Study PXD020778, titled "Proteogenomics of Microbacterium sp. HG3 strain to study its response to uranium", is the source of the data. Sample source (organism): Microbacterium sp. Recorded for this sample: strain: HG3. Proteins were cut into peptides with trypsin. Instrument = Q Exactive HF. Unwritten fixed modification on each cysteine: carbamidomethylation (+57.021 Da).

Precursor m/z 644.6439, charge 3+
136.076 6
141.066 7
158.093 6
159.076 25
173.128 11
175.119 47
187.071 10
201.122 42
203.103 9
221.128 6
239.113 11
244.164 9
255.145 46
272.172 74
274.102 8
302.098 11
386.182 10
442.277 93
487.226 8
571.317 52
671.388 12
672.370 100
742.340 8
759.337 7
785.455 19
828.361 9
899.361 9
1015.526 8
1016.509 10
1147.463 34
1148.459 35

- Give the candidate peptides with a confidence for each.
  TFHTGGSASADDITQ(+0.98)GLPR
Confidence in the match: 0.99

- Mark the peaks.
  {"141.066": "internal TG-H2O", "158.093": "y1-NH3", "159.076": "internal TG", "175.119": "y1", "187.071": "internal AD", "221.128": "a2", "239.113": "internal HT", "255.145": "y2-NH3", "272.172": "y2", "274.102": "internal SAD", "302.098": "internal ADD", "386.182": "b3", "442.277": "y4", "487.226": "b4", "571.317": "y5", "672.370": "y6", "759.337": "b8", "785.455": "y7", "828.361": "b9-H2O", "1147.463": "b12", "1148.459": "b12 isotope"}

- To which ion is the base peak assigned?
  The peak at m/z 672.370 is assigned to y6, which represents the last 6 residues (TQGLPR), charge 1+.